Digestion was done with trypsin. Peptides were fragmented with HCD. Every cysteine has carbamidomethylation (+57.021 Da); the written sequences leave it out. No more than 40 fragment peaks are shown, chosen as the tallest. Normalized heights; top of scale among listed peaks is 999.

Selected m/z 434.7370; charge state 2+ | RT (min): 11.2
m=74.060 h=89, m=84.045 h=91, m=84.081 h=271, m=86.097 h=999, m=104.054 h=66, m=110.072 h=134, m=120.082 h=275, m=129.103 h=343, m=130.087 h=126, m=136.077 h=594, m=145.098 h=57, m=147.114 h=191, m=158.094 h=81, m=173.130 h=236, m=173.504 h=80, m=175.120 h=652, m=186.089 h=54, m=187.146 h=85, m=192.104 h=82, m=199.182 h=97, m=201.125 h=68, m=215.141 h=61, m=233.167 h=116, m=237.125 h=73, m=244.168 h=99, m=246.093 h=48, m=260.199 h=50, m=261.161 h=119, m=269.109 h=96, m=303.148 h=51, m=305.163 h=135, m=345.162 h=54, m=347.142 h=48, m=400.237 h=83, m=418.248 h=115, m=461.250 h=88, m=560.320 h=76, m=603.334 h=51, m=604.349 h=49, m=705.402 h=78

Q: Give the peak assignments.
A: 86.097 -> imm(L/I), 136.077 -> imm(Y), 129.103 -> y1-H2O, 84.081 -> imm(K-NH3), 147.114 -> y1, 130.087 -> y1-NH3, 74.060 -> imm(T), 705.402 -> y6, 237.125 -> a2, 104.054 -> imm(M), 345.162 -> NMV internal, 260.199 -> y2, 604.349 -> y5

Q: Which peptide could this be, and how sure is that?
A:
* YTNMVIK (fairly high, 95%)

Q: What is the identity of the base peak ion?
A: Peak m/z 86.097 -> imm(L/I): the immonium ion of leucine or isoleucine.

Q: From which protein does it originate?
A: C-22 sterol desaturase ERG5 (ERG5, P54781), residues 388 to 394.

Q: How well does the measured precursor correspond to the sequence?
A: The computed m/z is 434.7335; the error is therefore +8.1 ppm.